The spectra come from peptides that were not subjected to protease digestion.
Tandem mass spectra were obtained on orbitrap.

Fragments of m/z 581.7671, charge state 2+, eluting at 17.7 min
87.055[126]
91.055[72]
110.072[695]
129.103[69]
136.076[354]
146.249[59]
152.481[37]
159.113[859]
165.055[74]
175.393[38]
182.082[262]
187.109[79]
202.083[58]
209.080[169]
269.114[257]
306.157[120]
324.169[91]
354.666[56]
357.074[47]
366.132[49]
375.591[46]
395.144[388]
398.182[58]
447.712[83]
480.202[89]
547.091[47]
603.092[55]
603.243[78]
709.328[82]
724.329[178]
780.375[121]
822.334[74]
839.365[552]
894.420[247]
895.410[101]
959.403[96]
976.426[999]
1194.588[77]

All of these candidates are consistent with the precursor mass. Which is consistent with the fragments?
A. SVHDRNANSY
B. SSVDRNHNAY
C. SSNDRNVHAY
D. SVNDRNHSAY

(A)

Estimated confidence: near certain
Matched peaks: imm. N (87.055), imm. H (110.072), imm. Y (136.076), a2 (159.113), y1 (182.082), b2 (187.109), int NS (202.083), y2 (269.114), b3-H2O (306.157), b3 (324.169), y3-NH3 (366.132), b8 2+ (447.712), y8-NH3 2+ (480.202), b6 (709.328), y6 (724.329), b7 (780.375), y7-NH3 (822.334), y7 (839.365), b8 (894.420), y8-NH3 (959.403), y8 (976.426)